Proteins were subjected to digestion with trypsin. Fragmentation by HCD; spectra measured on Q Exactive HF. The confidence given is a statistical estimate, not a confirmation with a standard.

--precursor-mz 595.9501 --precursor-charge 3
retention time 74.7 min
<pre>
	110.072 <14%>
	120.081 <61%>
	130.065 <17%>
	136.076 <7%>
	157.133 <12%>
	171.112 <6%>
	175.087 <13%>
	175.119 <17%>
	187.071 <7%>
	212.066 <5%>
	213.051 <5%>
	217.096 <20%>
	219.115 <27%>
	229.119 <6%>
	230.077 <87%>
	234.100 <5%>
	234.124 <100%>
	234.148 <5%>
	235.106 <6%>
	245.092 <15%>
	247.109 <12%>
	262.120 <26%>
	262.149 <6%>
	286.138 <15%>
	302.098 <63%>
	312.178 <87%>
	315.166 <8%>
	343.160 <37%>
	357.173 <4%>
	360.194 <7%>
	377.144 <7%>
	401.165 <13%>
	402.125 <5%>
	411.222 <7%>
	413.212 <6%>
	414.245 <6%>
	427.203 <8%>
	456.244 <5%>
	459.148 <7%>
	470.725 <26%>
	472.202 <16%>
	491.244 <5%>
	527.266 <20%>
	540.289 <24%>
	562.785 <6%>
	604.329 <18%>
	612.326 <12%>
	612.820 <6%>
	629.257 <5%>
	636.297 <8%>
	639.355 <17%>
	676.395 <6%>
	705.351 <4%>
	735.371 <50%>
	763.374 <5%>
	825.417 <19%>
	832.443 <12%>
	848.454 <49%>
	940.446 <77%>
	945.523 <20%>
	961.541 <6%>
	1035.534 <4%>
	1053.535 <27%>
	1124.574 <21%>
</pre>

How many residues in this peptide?
It contains 16 residues.

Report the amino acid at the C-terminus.
Arginine, i.e. R.

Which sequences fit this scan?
{"NFDGEVALN[Deamidated]GEVLDHR": "99%"}

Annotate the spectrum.
mz,ion
175.119,y1
312.178,y2
427.203,y3
540.289,y4
639.355,y5
825.417,y7
413.212,y7(2+)
940.446,y8
470.725,y8(2+)
1053.535,y9
527.266,y9(2+)
1124.574,y10
562.785,y10(2+)
612.326,y11(2+)
705.351,y13(2+)
262.120,b2
377.144,b3
245.092,b2-NH3
234.124,a2
171.112,int. VA
187.071,int. GE
229.119,int. EV
286.138,int. GEV
302.098,int. DGE
357.173,int. GEVA
401.165,int. DGEV
110.072,imm H
120.081,imm F

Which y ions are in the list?
y1, y2, y3, y4, y5, y7, y8, y9, y10, y11 and y13.

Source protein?
ABC transporter ATP-binding protein (BSQ49_00855, A0A3S6QRM8, Liquorilactobacillus hordei), residues 59 to 74.

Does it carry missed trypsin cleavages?
No missed cleavages.

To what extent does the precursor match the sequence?
Computed m/z 595.9516, giving -2.5 ppm error.